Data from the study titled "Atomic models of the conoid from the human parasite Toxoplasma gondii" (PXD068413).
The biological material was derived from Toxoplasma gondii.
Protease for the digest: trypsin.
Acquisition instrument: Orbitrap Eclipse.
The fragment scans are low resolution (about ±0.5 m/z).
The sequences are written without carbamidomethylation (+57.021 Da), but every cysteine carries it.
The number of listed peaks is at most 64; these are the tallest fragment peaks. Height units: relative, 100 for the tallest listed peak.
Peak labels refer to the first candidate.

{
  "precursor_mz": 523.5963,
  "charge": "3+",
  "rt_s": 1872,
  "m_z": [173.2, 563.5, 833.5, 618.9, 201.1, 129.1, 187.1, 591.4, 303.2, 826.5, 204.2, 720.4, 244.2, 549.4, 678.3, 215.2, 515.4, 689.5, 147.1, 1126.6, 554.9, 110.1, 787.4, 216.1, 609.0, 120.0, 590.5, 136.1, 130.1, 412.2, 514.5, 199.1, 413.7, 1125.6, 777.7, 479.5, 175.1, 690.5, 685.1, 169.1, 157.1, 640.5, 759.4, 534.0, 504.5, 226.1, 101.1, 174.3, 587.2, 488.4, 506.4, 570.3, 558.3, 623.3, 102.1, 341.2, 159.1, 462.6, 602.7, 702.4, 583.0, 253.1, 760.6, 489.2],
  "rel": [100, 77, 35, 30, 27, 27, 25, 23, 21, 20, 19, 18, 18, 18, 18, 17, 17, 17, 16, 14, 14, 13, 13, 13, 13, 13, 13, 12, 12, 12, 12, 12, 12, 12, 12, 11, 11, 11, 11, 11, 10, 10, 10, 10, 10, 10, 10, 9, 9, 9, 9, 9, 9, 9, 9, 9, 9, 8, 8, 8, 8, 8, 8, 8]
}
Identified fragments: 110.1 -> H immonium | 129.1 -> y1-H2O | 147.1 -> y1 | 173.2 -> a2 | 187.1 -> y2-NH3 | 201.1 -> b2 | 204.2 -> y2 | 303.2 -> y3 | 479.5 -> y9^2+ | 563.5 -> y11^2+ | 590.5 -> y6 | 618.9 -> y12-H2O^2+ | 685.1 -> y13^2+ | 689.5 -> y7 | 826.5 -> y8 | 1125.6 -> y11
First choice: TVNEPAMHVATDVGK
Match probability: 99%
Close rivals: none
PTMs: none
Mass error: +0.4 ppm
Bond coverage: 9 of 14
Species: Toxoplasma gondii
Neutral mass: 1567.767 Da
Order not shown by the fragments: T1-V2, N3-E4, P5-A6, A10-D12